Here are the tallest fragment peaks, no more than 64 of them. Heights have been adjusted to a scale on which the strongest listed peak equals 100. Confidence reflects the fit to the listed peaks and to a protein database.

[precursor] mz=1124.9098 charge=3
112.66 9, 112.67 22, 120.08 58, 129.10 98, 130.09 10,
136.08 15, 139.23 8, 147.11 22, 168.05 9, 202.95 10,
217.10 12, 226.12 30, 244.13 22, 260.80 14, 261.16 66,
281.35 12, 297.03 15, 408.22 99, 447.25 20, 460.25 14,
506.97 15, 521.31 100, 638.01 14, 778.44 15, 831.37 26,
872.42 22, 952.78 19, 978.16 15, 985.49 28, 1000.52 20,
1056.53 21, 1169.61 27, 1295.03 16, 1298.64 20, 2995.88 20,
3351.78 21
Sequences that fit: {"KPPTFGDASVIALELLNSGYEFDEGSIIFNK isolated at M+1": "60%"}
Observed mass: 3371.708 Da (M+1 peak)
Peak labels: 147.11: y1, 261.16: y2, 408.22: y3, 521.31: y4, 778.44: y7, 1298.64: y11, 1000.52: b10, 129.10: y1-18, 130.09: y1-17, 244.13: y2-17, 120.08: imm. F, 136.08: imm. Y

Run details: The specimen is from Homo sapiens. Protease: trypsin. The method of fragmentation was HCD.